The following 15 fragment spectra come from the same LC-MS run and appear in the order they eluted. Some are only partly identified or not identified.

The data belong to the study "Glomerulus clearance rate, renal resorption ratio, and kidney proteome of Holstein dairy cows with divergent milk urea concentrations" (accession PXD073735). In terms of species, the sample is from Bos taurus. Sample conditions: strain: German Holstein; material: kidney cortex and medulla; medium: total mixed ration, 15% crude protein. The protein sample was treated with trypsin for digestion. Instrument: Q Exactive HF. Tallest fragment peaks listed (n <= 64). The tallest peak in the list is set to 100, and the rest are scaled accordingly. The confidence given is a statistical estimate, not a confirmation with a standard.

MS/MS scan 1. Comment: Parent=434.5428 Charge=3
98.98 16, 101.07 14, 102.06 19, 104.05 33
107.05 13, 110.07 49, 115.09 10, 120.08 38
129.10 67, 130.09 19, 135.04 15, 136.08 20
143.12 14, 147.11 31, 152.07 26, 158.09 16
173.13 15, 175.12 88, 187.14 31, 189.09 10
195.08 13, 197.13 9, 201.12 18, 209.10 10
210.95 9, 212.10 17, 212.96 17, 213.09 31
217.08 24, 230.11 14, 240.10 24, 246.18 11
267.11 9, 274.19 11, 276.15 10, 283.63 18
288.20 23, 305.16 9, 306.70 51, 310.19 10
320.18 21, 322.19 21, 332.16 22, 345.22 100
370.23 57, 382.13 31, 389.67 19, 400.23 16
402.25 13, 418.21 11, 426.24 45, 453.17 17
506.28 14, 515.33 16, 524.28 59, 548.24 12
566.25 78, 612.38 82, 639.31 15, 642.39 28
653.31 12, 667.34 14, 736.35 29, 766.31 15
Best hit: HEEIGPFTDTR, probability 20%; TQGKC(+71.04)M(+15.99)PFFR, probability 10%
Assigned peaks (best match): immonium E 102.06 | immonium H 110.07 | immonium F 120.08 | y1-NH3 158.09 | y1 175.12 | b2 267.11 | b5++ 283.63 | b6++ 332.16 | b5-H2O 548.24 | b5 566.25 | y5 639.31 | y6 736.35

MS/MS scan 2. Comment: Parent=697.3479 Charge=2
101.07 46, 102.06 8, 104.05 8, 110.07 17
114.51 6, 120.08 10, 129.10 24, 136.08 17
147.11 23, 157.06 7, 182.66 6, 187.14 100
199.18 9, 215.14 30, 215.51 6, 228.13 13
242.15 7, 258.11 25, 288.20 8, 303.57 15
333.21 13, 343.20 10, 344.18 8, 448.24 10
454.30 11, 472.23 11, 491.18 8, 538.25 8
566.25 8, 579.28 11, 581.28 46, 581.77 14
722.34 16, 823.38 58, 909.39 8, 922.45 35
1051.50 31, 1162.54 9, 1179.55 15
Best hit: TLQEVTE(+14.02)MDSVK, probability 90%
Assigned peaks: immonium Q 101.07 | immonium E 102.06 | immonium M 104.05 | y1-H2O 129.10 | y1 147.11 | a2 187.14 | b2 215.14 | internal LQ 242.15 | internal QE 258.11 | y3 333.21 | b3 343.20 | y4 448.24 | b4 472.23 | internal TE(+14.02)MD 491.18 | y5 579.28 | y10-H2O++ 581.28 | y10-NH3++ 581.77 | y6 722.34 | y7 823.38 | y8 922.45 | y9 1051.50 | y10-NH3 1162.54 | y10 1179.55

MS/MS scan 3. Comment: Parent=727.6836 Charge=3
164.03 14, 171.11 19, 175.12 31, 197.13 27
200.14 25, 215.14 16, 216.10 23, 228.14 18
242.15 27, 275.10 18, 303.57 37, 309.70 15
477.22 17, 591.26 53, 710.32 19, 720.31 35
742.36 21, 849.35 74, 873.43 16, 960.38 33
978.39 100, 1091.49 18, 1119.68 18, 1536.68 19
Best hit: QLSSSVTGLTNIEEENC(+71.04)QR picked at isotope +2, probability 90%
Assigned peaks: internal GL 171.11 | y1 175.12 | internal LT-H2O 197.13 | internal NI-CO 200.14 | internal LT 215.14 | internal TN 216.10 | internal NI 228.14 | b2 242.15 | y3 477.22 | y4 591.26 | y5 720.31 | b8-H2O 742.36 | y6 849.35 | y7-H2O 960.38 | y7 978.39 | y8 1091.49

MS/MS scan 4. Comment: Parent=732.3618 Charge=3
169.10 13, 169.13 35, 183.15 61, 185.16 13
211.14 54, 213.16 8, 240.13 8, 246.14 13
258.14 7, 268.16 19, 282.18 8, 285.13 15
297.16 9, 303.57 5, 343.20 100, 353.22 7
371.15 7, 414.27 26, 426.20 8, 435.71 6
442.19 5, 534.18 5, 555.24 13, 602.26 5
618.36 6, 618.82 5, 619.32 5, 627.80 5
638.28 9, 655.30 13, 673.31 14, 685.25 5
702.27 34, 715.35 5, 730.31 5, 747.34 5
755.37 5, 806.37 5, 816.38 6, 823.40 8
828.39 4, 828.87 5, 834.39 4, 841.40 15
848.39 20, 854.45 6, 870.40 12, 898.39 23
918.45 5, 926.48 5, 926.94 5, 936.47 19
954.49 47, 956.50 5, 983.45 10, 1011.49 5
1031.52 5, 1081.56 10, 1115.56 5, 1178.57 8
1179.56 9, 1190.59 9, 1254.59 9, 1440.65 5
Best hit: EKESQAPALPAQEEM(+15.99)PVPLGG picked at isotope +1, probability 85%
Assigned peaks: b2-H2O 240.13 | y3 246.14 | b2 258.14 | internal PLG 268.16 | internal PAL 282.18 | internal QAP 297.16 | y4 343.20 | internal APAL 353.22 | internal PAQE 426.20 | internal QEEM(+15.99) 534.18 | internal PAQEE 555.24 | b6-H2O 655.30 | b6 673.31 | internal PAQEEM(+15.99) 702.27 | b8-H2O 823.40 | b15++ 828.39 | b8 841.40 | b9-H2O 936.47 | b9 954.49 | b19++ 1031.52

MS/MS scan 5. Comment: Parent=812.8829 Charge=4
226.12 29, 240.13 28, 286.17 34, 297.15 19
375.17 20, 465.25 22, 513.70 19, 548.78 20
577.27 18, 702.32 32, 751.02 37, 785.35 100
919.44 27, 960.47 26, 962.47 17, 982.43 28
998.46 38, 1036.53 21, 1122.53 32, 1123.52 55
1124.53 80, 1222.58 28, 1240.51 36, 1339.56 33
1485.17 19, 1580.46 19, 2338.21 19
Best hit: C(+71.04)LSPTEPQAPAASSGPLPDSDQLTHVDTEGR picked at isotope +1, probability 60%
Assigned peaks: internal APA 240.13 | b3 375.17 | y5 577.27 | b6 702.32 | y14++ 785.35 | y18++ 962.47 | b9 998.46

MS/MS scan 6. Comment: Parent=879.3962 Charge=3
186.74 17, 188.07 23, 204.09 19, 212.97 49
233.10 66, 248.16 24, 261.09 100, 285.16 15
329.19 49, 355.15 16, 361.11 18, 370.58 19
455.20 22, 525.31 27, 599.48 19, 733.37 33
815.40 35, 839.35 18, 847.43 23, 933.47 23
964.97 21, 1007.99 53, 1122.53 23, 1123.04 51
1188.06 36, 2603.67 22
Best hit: MEMNDSSFLDSSTEKENTVELTK picked at isotope +1, probability 90%
Assigned peaks: a2 233.10 | y2 248.16 | b2 261.09 | y13++ 733.37 | y15++ 847.43 | y18++ 1007.99 | y20++ 1122.53 | y20++ 13C 1123.04 | y21++ 1188.06

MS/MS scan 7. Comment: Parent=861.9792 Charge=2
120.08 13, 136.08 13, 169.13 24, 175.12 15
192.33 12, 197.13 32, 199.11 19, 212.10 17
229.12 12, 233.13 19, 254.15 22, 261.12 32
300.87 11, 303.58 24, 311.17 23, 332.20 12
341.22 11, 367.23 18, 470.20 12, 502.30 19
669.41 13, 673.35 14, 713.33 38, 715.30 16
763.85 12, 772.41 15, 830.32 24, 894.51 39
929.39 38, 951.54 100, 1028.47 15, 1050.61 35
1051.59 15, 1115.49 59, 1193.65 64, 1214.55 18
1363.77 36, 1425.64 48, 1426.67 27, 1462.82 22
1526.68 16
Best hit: YPVGIE(+14.02)VGPQPQGVLR, probability 90%
Assigned peaks: immonium Y 136.08 | internal PV-CO 169.13 | y1 175.12 | internal PV 197.13 | a2 233.13 | internal PVG 254.15 | b2 261.12 | a3 332.20 | internal PVGI 367.23 | y6 669.41 | b6 673.35 | b7 772.41 | y8 894.51 | y9 951.54 | y10 1050.61 | y11 1193.65 | y13 1363.77 | y14 1462.82

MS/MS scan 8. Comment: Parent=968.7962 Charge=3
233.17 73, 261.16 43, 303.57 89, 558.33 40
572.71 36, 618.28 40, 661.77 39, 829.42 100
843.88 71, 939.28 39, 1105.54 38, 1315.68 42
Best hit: FILDGWHEM(+15.99)DSKNPLFQ(+0.98)PC(+71.04)PSLNK, probability 75%
Assigned peaks: a2 233.17 | b2 261.16 | y5 558.33 | y7 829.42 | b14++ 843.88 | y9 1105.54 | y11 1315.68

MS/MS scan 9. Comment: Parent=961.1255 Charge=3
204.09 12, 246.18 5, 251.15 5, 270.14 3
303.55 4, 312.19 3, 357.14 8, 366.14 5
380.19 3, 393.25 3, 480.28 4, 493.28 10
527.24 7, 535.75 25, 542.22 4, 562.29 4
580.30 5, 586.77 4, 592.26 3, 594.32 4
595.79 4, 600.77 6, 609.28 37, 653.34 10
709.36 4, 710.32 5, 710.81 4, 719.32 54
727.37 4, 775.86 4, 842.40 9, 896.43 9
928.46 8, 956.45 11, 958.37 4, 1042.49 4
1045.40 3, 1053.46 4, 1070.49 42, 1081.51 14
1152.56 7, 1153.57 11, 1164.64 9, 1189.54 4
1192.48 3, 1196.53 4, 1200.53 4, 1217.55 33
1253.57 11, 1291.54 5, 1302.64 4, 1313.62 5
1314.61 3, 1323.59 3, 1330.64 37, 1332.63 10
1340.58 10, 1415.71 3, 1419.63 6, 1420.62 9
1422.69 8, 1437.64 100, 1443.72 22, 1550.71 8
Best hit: HLEISFDNNFLIPSGDGQC(+71.04)QNSFVK picked at isotope +1, probability 99%
Assigned peaks: y2 246.18 | b2 251.15 | internal PSGD 357.14 | b3 380.19 | y3 393.25 | y4 480.28 | b4 493.28 | b9-NH3++ 527.24 | b9++ 535.75 | internal PSGDGQ 542.22 | b5-H2O 562.29 | b5 580.30 | y5 594.32 | b10-NH3++ 600.77 | b10++ 609.28 | b6-H2O 709.36 | y13-H2O++ 710.32 | y13-NH3++ 710.81 | y13++ 719.32 | b6 727.37 | y14++ 775.86 | b7 842.40 | y7 896.43 | b8 956.45 | a9 1042.49 | b9-NH3 1053.46 | b9 1070.49 | y9 1081.51 | y10 1196.53 | b10-NH3 1200.53 | b10 1217.55 | y11 1253.57 | a11 1302.64 | b11-NH3 1313.62 | b11 1330.64 | y12 1340.58 | y13-H2O 1419.63 | y13-NH3 1420.62 | y13 1437.64 | b12 1443.72 | y14 1550.71

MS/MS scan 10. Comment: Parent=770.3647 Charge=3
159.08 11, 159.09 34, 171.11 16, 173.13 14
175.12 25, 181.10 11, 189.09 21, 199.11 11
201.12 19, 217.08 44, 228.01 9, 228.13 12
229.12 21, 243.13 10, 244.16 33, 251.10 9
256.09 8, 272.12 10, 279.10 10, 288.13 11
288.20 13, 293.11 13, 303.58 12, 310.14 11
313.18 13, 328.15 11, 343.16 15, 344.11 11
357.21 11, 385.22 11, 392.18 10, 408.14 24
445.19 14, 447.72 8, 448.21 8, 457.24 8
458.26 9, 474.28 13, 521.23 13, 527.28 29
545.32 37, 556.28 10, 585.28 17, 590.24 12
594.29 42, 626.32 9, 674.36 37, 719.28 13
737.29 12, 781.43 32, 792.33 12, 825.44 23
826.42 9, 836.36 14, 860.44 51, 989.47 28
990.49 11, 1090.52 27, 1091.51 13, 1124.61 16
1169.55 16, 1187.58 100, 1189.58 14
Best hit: SEIDYEVGDIPTEWEAWIR picked at isotope +1, probability 99%
Assigned peaks: immonium W 159.09 | internal PT-CO 171.11 | y1 175.12 | internal PT-H2O 181.10 | a2 189.09 | internal PT 199.11 | internal ID-CO 201.12 | b2 217.08 | internal ID 229.12 | internal EI 243.13 | internal DY-CO 251.10 | internal VGD 272.12 | internal DY 279.10 | y2 288.20 | internal YE 293.11 | internal PTE-H2O 310.14 | internal PTE 328.15 | internal IDY 392.18 | internal DYE 408.14 | b4 445.19 | y3 474.28 | y4 545.32 | y9-H2O++ 585.28 | b5-H2O 590.24 | y9++ 594.29 | y5 674.36 | b6-H2O 719.28 | b6 737.29 | b7 836.36 | y6 860.44 | y7 989.47 | y8 1090.52 | y9-H2O 1169.55 | y9 1187.58

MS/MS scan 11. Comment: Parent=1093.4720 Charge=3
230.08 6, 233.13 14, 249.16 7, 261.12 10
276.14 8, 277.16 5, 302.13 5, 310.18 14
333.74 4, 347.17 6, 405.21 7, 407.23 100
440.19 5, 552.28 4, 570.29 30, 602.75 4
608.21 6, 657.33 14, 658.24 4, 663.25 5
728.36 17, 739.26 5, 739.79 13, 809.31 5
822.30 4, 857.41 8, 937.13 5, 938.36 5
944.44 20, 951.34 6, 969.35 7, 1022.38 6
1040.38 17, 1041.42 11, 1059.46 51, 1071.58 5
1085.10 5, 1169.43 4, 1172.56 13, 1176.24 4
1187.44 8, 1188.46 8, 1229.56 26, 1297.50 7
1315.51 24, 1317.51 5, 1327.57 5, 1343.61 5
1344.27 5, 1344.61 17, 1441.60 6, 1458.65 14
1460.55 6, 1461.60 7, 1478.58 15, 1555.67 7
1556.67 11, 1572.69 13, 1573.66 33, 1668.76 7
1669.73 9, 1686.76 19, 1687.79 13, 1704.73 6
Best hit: GC(+71.04)N(+0.98)GGFMTEAFQYIIDNNGIDSEASYPYK picked at isotope +2, probability 90%
Assigned peaks: internal DN 230.08 | internal YP-CO 233.13 | internal YI-CO 249.16 | internal YP 261.12 | internal FQ 276.14 | internal YI 277.16 | internal TEA 302.13 | y2 310.18 | internal AFQ 347.17 | internal QYI 405.21 | y3 407.23 | y4 570.29 | b6 608.21 | y5 657.33 | y6 728.36 | b7 739.26 | b8-H2O 822.30 | y7 857.41 | y8 944.44 | b9-H2O 951.34 | b9 969.35 | b10-H2O 1022.38 | b10 1040.38 | y9 1059.46 | b11-H2O 1169.43 | y10 1172.56 | b11 1187.44 | b11 13C 1188.46 | y11 1229.56 | b12-H2O 1297.50 | b12 1315.51 | y12 1343.61 | b13-H2O 1460.55 | b13 1478.58 | y14-NH3 1555.67 | y14-NH3 13C 1556.67 | y14 1572.69 | b14-H2O 1573.66 | y15-NH3 1668.76 | b15-H2O 1686.76 | b15 1704.73

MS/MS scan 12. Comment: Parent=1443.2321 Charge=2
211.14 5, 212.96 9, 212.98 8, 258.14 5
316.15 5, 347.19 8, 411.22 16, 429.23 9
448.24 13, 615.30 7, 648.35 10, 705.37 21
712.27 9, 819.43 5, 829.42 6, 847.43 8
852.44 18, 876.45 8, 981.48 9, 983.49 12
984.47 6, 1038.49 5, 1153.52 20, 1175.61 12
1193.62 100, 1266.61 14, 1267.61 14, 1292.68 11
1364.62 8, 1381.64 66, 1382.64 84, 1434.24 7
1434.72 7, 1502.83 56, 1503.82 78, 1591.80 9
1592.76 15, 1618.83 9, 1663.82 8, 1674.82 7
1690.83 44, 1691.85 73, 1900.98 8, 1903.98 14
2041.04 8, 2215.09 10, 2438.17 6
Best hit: DISILQC(+71.04)HGDLDPLVPLMFGSLTAEK picked at isotope +2, probability 99%
Assigned peaks: internal PL 211.14 | y2-H2O 258.14 | b3 316.15 | y3 347.19 | b4-H2O 411.22 | b4 429.23 | y4 448.24 | y6 648.35 | y7 705.37 | y8 852.44 | b8 981.48 | y9 983.49 | b9 1038.49 | b10 1153.52 | y11-H2O 1175.61 | y11 1193.62 | b11 1266.61 | b11 13C 1267.61 | y12 1292.68 | b12-NH3 1364.62 | b12 1381.64 | b12 13C 1382.64 | y14 1502.83 | y14 13C 1503.82 | b14 1591.80 | b15 1690.83 | b17 1900.98 | y22-NH3 2438.17

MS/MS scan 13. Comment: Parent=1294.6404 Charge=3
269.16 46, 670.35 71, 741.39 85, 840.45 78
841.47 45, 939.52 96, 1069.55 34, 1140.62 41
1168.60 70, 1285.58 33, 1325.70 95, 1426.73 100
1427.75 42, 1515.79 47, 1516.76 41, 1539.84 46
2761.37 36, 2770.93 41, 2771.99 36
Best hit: IGKPEEC(+71.04)AGIVSFLC(+71.04)SEDASYITGETVVVAGGSLSHL picked at isotope +1, probability 90%
Assigned peaks: y2 269.16 | y7 670.35 | y8 741.39 | y9 840.45 | y10 939.52 | b10 1069.55 | b11 1168.60 | y14 1325.70 | y15 1426.73 | b14 1515.79 | y16 1539.84

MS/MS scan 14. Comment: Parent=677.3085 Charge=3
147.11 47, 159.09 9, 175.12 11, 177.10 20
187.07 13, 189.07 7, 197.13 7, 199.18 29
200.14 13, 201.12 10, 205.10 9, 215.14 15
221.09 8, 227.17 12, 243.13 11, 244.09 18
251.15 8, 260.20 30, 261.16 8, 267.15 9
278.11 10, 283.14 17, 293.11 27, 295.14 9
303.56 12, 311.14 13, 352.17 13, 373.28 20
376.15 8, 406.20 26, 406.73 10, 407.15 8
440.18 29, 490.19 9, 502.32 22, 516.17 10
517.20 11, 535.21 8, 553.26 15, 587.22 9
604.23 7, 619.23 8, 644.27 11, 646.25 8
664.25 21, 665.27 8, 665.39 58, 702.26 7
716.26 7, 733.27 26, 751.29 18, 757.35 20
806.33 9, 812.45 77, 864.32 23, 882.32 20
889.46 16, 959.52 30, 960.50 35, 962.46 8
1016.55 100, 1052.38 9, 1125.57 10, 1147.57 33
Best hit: YGGEGAESMMGFFYELLK picked at isotope +1, probability 99%
Assigned peaks: y1 147.11 | internal GF-CO 177.10 | internal GE 187.07 | internal MG 189.07 | internal LL-CO 199.18 | internal GF 205.10 | internal EL-CO 215.14 | b2 221.09 | internal LL 227.17 | internal EL 243.13 | internal GGE 244.09 | y2 260.20 | internal FF-CO 267.15 | b3 278.11 | internal FY-CO 283.14 | internal YE 293.11 | internal FF 295.14 | internal FY 311.14 | internal GFF 352.17 | y3 373.28 | internal YEL 406.20 | y6++ 406.73 | b4 407.15 | internal FYE 440.18 | y4 502.32 | b6-H2O 517.20 | b6 535.21 | internal FYEL 553.26 | b7-H2O 646.25 | b7 664.25 | y5 665.39 | b8-H2O 733.27 | b8 751.29 | y6 812.45 | b9-H2O 864.32 | b9 882.32 | y7 959.52 | y8 1016.55 | b11-H2O 1052.38 | y9 1147.57

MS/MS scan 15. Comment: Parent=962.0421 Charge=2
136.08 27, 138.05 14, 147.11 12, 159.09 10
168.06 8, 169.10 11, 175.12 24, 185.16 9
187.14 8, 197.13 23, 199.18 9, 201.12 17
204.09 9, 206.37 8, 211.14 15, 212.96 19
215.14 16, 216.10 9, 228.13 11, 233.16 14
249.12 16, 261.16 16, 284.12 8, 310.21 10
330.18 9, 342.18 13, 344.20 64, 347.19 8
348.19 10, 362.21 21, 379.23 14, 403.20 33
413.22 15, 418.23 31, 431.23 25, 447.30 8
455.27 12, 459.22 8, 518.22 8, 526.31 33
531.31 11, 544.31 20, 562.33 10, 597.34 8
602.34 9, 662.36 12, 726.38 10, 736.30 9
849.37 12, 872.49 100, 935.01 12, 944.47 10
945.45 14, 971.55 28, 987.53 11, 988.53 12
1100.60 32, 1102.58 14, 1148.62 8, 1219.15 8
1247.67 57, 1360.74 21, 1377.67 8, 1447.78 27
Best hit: LTFLSLFEVPLMIAAEK picked at isotope +1, probability 99%
Assigned peaks: y1 147.11 | a2 187.14 | b2-H2O 197.13 | internal LS 201.12 | internal PL 211.14 | b2 215.14 | internal FL-CO 233.16 | internal TF 249.12 | internal FL 261.16 | internal VPL 310.21 | internal FLS-H2O 330.18 | internal PLM 342.18 | b3-H2O 344.20 | y3 347.19 | internal FLS 348.19 | b3 362.21 | y4 418.23 | internal PLMI 455.27 | internal PLMIA 526.31 | y5 531.31 | b5-H2O 544.31 | b5 562.33 | internal PLMIAA 597.34 | y6 662.36 | y8 872.49 | y9 971.55 | y10 1100.60 | y11 1247.67 | y12 1360.74 | y13 1447.78